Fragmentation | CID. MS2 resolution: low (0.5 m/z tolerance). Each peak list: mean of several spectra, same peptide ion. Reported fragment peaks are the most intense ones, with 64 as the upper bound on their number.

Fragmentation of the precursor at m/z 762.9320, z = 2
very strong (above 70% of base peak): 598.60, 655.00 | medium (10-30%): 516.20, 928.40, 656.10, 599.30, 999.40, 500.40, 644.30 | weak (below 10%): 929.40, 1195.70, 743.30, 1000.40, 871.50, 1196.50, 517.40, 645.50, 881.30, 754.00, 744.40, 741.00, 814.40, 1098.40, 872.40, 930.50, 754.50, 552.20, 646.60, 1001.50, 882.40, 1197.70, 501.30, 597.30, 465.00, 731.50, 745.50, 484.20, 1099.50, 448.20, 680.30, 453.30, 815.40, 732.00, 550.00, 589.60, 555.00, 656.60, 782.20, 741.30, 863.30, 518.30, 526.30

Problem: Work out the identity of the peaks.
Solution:
y4+: 516.20
y5+: 644.30
y6+: 743.30
y7+: 814.40
y8+: 871.50
y9+: 928.40
y10+: 999.40
y10++: 500.40
y11+: 1098.40
y12+: 1195.70
y12++: 598.60
y13++: 655.00
b10+: 881.30
precursor-H2O++: 754.00
y6+ isotope: 744.40
y7+ isotope: 815.40
y8+ isotope: 872.40
b10+ isotope: 882.40
y9+ isotope: 929.40
y10+ isotope: 1000.40
y11+ isotope: 1099.50
y12+ isotope: 1196.50

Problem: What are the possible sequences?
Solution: TDIPVAGGAVKPLMR (99%)

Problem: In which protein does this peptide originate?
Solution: Pyrimidine-specific ribonucleoside hydrolase RihA (rihA, P41409), residues 59 to 73.

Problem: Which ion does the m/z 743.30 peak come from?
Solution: Peak m/z 743.30 -> y6+: the last 6 residues (VKPLMR), charge 1+.

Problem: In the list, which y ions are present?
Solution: y4, y5, y6, y7, y8, y9, y10, y11, y12 and y13.